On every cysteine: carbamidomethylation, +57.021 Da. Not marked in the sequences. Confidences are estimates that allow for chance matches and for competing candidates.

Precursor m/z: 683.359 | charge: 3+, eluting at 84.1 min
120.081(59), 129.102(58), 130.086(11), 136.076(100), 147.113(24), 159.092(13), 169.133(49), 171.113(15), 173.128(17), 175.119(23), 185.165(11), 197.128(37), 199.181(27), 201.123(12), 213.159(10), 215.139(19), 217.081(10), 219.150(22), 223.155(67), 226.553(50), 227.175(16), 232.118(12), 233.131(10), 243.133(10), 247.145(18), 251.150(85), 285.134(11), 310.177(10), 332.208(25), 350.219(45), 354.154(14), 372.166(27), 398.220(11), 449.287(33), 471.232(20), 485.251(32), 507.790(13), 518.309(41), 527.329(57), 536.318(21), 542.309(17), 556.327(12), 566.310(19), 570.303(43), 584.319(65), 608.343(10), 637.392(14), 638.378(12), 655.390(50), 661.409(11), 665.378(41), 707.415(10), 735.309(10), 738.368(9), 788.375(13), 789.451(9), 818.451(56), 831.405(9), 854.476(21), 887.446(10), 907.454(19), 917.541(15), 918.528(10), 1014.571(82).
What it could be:
  FVVDNCISVPVYQPVGVR [probable]
PTMs: only the fixed ones; Chemical formula: C93H146N24O26S; Calculated mass: 2047.0561 Da; Bonds covered: 7 of 17; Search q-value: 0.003; From protein: ABC-type dipeptide transport system, periplasmic component (Ferpe_0761, H9UBI5); Residues: 571-588; Order taken from the database: F1-V2, V3-C6, I7-V9, P10-V11, P14-V17
Explained peaks:
136.076,imm Y
1014.571,y9
120.081,imm F
527.329,y5
818.451,y7
655.390,y6
175.119,y1
219.150,a2
247.145,b2
507.790,y9^2+
735.309,b6

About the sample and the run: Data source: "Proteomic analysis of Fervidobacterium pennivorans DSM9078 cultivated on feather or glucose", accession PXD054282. Sample: Fervidobacterium pennivorans DSM 9078. Recorded for this sample: strain: DSM 9078; genome: CP003260. Protein digestion was performed with trypsin. Analysis was carried out on Orbitrap Exploris 480.